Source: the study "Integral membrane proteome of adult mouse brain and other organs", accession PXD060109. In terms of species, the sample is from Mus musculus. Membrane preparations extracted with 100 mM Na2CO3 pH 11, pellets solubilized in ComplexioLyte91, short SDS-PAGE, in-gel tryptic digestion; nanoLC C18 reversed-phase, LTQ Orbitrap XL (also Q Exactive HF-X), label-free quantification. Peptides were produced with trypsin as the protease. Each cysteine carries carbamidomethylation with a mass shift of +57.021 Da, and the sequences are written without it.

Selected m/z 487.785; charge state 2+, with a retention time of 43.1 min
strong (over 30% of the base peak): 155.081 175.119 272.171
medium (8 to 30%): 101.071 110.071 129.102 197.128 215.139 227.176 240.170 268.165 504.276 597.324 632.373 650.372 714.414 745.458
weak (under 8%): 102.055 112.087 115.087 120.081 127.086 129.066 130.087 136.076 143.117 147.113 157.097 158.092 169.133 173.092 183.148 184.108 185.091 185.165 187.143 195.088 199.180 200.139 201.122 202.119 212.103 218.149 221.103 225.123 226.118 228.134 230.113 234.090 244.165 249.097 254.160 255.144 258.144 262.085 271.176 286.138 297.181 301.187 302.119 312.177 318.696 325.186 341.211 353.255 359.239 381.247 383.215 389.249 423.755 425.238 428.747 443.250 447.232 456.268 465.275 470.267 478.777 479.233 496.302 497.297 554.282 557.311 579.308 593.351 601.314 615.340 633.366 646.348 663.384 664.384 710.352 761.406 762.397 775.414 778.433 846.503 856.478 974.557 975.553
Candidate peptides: {"PVQGPLAHR": "90%"}
Monoisotopic mass: 973.5457 Da
Intensity explained: 21%
Bond coverage: 7 of 8
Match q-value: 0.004
Source protein: von Willebrand factor A domain-containing protein 5A (Vwa5a, Q99KC8)
Location: 598-606
Order not shown by the fragments: P1-V2
Annotation: y1+ (175.12); y2+ (312.18); y3+ (383.22); y4+ (496.30); y5+ (593.35); y5++ (297.18); y6+ (650.37); y7+ (778.43); b2+ (197.13); b3+ (325.19); b7+ (663.38); y1-NH3+ (158.09); y7-NH3+ (761.41); a2+ (169.13); precursor-H2O++ (478.78); precursor+ (974.56); Q immonium (101.07); H immonium (110.07); R-NH3 immonium (112.09)